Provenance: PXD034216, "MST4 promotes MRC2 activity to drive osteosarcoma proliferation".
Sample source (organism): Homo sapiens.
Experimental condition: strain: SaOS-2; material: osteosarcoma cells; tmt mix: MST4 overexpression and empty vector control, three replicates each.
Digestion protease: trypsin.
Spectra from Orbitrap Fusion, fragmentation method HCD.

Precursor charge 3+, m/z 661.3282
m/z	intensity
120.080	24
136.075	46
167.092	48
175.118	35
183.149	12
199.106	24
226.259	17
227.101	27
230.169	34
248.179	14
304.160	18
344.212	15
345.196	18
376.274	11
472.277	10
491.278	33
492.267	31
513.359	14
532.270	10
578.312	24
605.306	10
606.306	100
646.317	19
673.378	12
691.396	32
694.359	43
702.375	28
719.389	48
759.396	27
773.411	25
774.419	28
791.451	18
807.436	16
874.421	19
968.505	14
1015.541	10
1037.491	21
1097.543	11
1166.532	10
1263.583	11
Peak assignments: 175.118 (y1 +R); 304.160 (y2 +E); 532.270 (y4 +VE); 646.317 (y5 +N); 759.396 (y6 +L); 874.421 (y7 +D); 1037.491 (y8 +Y); 1166.532 (y9 +E); 1263.583 (y10 +P); 345.196 (b1 +[TMT6plex]-D); 492.267 (b2 +F); 606.306 (b3 +N); 719.389 (b4 +L); 578.312 (a3); 691.396 (a4); 199.106 (internal-PE-28); 227.101 (internal-PE); 120.080 (imm(F)); 136.075 (imm(Y)); 230.169 (cleaved tag)
Sequence: [TMT6plex]-DFNLPEYDLNVEER
Estimated confidence: very strong
PTMs: a TMT 6/10/11-plex tag on the N-terminus
Elemental formula: C85[13C]4H133N20[15N]O30
Mass error: -0.2 ppm
Explained intensity: 60%
Cleavages seen: 12 of 13
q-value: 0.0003
Protein match: Erbin (ERBIN, Q96RT1)
Protein positions: 727-740
Protein's organism: Homo sapiens
Measured neutral mass: 1980.963 Da